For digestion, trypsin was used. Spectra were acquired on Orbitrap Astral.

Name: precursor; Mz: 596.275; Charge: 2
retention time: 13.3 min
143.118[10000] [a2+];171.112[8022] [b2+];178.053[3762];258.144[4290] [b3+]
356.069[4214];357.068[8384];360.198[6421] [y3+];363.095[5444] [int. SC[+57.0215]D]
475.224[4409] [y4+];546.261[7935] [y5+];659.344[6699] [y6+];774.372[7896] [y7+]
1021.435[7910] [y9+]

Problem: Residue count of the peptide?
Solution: 11 residues long.

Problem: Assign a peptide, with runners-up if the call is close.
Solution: VASC[+57.0215]DLADANR
Match probability: 0.99

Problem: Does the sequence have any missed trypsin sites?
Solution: Missed cleavages: none.

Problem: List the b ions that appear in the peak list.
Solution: b2 and b3.